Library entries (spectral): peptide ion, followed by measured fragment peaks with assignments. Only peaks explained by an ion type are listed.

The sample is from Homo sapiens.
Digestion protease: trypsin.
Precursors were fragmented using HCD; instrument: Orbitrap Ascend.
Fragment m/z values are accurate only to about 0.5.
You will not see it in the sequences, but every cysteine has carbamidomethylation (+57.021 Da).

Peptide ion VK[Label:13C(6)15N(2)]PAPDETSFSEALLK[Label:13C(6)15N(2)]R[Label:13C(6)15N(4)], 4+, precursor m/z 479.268
185.07: 57 "y1"
434.31: 38 "y3"
472.36: 29 "y12^3"
491.45: 63 "y8^2"
501.28: 34 "b5"
547.42: 48 "y4"
585.36: 41 "y10^2"
618.49: 74 "y5"
747.55: 60 "y6"
834.54: 100 "y7"
Match probability: 0.99

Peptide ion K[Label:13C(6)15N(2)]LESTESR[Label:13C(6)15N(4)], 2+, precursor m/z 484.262
185.12: 16 "y1"
232.11: 11 "b2-H2O"
250.15: 11 "b2"
272.13: 27 "y2"
361.20: 15 "b3-H2O"
466.24: 36 "b4"
467.35: 6 "b4+i"
475.19: 47 "p-H2O^2"
502.38: 6 "y4"
567.27: 8 "b5"
589.32: 38 "y5"
700.32: 12 "y6-H2O"
718.35: 97 "y6"
783.36: 5 "b7"
813.42: 8 "y7-H2O"
831.46: 100 "y7"
Match probability: 0.99

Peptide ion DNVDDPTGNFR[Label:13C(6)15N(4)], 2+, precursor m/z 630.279
185.06: 13 "y1"
202.01: 5 "a2"
212.05: 8 "b2-H2O"
213.04: 10 "b2-NH3"
230.05: 37 "b2"
301.11: 2 "a3"
312.05: 5 "b3-NH3"
329.12: 5 "b3"
332.11: 3 "y2"
351.16: 3 "y6^2"
426.23: 5 "b4-H2O"
485.27: 2 "y4-H2O"
503.24: 8 "y4"
586.36: 2 "y5-H2O"
604.33: 8 "y5"
683.40: 6 "y6-H2O"
701.43: 100 "y6"
702.60: 3 "y6+i"
816.43: 17 "y7"
913.41: 3 "y8-H2O"
931.47: 41 "y8"
932.51: 3 "y8+i"
1030.50: 9 "y9"
Match probability: 0.99